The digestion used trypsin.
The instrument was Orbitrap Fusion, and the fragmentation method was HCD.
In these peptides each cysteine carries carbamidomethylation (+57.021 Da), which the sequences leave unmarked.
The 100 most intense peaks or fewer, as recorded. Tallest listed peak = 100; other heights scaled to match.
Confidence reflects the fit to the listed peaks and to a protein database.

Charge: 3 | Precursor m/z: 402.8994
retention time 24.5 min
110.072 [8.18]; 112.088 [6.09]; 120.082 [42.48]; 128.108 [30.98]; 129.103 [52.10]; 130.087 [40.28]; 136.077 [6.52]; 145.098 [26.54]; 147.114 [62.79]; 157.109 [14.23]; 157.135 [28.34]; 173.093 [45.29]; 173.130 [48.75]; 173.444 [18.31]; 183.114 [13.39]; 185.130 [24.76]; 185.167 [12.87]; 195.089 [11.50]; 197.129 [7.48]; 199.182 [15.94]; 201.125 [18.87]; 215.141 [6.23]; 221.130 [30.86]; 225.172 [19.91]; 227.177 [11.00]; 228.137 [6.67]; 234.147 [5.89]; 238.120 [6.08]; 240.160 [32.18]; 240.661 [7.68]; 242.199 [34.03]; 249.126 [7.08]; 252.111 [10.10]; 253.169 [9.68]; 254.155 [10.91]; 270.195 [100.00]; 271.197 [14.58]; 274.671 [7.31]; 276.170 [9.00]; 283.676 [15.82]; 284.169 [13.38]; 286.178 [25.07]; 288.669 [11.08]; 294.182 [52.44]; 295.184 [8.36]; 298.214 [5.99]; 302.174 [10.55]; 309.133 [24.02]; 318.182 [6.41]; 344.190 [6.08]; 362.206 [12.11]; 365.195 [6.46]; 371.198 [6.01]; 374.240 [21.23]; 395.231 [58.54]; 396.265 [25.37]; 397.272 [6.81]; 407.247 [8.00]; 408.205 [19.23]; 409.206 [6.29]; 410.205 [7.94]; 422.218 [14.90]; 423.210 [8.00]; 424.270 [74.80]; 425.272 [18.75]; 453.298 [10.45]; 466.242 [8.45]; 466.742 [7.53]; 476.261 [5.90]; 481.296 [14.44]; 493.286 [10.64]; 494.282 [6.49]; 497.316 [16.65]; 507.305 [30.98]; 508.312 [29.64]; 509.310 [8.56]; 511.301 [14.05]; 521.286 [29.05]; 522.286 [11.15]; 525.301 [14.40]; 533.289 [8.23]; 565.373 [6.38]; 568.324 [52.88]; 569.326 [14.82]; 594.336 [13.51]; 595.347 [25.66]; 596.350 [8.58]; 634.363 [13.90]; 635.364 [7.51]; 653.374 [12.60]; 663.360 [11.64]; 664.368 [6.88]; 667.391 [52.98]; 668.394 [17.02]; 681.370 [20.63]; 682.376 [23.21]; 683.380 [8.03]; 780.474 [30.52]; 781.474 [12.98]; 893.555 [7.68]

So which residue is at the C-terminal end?
The residue is lysine (K).

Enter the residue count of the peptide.
11 residues long.

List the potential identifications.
{"RLPGTSSITFK": 0.99}

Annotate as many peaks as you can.
112.088 (immonium R-17); 120.082 (immonium F); 129.103 (y1-18); 130.087 (y1-17); 147.114 (y1); 242.199 (a2); 253.169 (b2-17); 254.155 (b5-18^2); 270.195 (b2); 271.197 (b2 M+1); 276.170 (y2-18); 294.182 (y2); 295.184 (y2 M+1); 302.174 (internal SIT); 362.206 (internal ITF); 395.231 (y3); 407.247 (b4-17); 424.270 (b4); 425.272 (b4 M+1); 507.305 (b5-18); 594.336 (b6-18); 595.347 (y5); 596.350 (y5 M+1); 681.370 (b7-18); 682.376 (y6); 683.380 (y6 M+1)